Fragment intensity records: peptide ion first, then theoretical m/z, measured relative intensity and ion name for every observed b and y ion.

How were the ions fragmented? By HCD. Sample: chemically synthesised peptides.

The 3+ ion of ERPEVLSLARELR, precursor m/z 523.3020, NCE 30
175.1190 155 y1
286.1510 189 b2
288.2030 555 y2
322.6956 11 y5++
362.7030 11 b6++
406.2191 22 b7++
417.2456 22 y3
422.7536 22 y7++
479.2956 44 y8++
528.8298 189 y9++
576.3302 100 b10++
593.3511 44 y10++
611.3148 144 b5
640.8515 666 b11++
641.8775 999 y11++
697.3936 111 b12++
724.3988 44 b6
811.4308 55 b7
924.5149 11 b8
995.5520 22 b9

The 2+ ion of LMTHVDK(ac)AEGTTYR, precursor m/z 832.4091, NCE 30
175.1190 80 y1
245.1318 100 b2
338.1823 120 y2
346.1795 20 b3
439.2299 60 y3
483.2384 210 b4
484.2458 20 y8++
582.3068 230 b5
597.2991 230 y5
659.8229 759 y11++
697.3338 90 b6
710.3468 619 y12++
726.3417 150 y6
775.8670 150 y13++
797.3788 250 y7
867.4393 70 b7
938.4764 30 b8
967.4843 340 y8
1067.5190 80 b9
1082.5112 999 y9
1181.5797 669 y10
1318.6385 140 y11
1419.6863 130 y12

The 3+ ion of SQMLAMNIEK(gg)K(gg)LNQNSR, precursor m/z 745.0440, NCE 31
175.1190 60 y1
216.0979 999 b2
262.1510 50 y2
347.1384 300 b3
376.1939 120 y3
460.2224 40 b4
504.2525 180 y4
531.2595 60 b5
608.3312 90 y8++
618.2954 410 y5
672.8525 90 y9++
729.3946 90 y10++
731.3795 350 y6
786.4161 170 y11++
851.9363 200 y12++
887.4548 470 y13++
943.9969 250 y14++
973.5174 270 y7
1009.5172 210 y15++
1215.6553 150 y8
1344.6979 160 y9

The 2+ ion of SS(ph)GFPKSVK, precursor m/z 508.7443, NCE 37
147.1128 350 y1
246.1812 60 y2
255.0377 10 b2
279.6841 150 y5++
333.2133 230 y3
353.2183 40 y6++
381.7291 20 y7++
461.3082 110 y4
558.3610 999 y5
705.4294 110 y6
762.4509 50 y7

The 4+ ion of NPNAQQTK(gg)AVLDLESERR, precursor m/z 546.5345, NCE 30
166.1137 40 y2++
175.1190 30 y1
212.1030 70 b2
274.1510 30 y4++
326.1459 10 b3
331.2201 40 y2
339.8490 10 y8+++
395.2143 220 y6++
397.1830 30 b4
452.7278 100 y7++
477.2634 80 y11+++
509.2698 430 y8++
510.9460 110 y12+++
525.2416 40 b5
534.2651 30 b9++
547.2947 70 y4
558.8040 450 y9++
594.3226 999 y10++
596.3184 20 y14+++
619.9974 80 y15+++
653.3002 30 b6
658.0117 50 y16+++
690.3627 90 y17+++
715.3915 180 y11++
754.3478 10 b7
765.9153 100 y12++
789.4213 10 y6
829.9446 50 y13++
893.9739 20 y14++

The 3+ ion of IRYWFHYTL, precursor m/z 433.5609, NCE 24
132.1019 220 y1
233.1496 10 y2
270.1924 30 b2
310.1712 30 b4++
433.2558 60 b3
452.2348 390 b6++
533.2719 20 y4
533.7665 360 b7++
584.2903 999 b8++
593.2957 30 y8++
619.3351 30 b4
680.3402 40 y5
766.4035 90 b5
903.4624 100 b6

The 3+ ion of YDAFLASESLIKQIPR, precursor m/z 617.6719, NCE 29
175.1190 50 y1
272.1717 140 y2
279.0975 579 b2
350.1347 330 b3
385.2558 30 y3
477.8084 80 y8++
497.2031 20 b4
513.3143 110 y4
542.3297 30 y9++
585.8457 360 y10++
621.3643 959 y11++
641.4093 170 y5
669.8506 100 b12++
677.9062 999 y12++
751.4405 490 y13++
754.4934 150 y6
786.9590 809 y14++
790.4219 230 b14++
844.4725 430 y15++
867.5775 70 y7
954.6095 100 y8
1083.6521 70 y9
1170.6841 140 y10
1241.7212 90 y11